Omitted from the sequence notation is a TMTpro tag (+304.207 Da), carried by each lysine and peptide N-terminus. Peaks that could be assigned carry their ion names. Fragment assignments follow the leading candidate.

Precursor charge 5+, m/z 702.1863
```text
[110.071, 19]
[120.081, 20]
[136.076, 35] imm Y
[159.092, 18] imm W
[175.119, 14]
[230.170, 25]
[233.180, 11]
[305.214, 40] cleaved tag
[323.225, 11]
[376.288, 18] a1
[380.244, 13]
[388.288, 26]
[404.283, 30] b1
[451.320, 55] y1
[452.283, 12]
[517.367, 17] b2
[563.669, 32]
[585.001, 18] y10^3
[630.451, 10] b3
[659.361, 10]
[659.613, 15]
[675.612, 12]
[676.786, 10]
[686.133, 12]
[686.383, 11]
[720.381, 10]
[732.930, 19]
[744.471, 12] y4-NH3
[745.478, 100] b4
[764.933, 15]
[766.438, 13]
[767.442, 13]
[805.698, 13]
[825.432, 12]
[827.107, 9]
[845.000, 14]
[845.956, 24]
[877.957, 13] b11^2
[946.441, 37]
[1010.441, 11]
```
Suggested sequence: VLIDIREYWM[Oxidation]DPEGEM[Oxidation]KPGRK 0.90
PTMs: oxidation on M10 and oxidation on M16; Elemental formula: C138[13C]21H255N33[15N]6O44S2; Explained intensity: 45%; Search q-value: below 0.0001; Organism: Homo sapiens; Precursor neutral mass: 3505.895 Da; Order taken from the database: I5-D11, P12-R20

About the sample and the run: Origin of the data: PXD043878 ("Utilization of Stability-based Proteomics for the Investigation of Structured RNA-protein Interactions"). Sample species: Homo sapiens. Sample conditions: strain: LNCaP; material: nuclear lysate. Digested with trypsin. Fragment spectra were generated by HCD and measured on Orbitrap Exploris 480.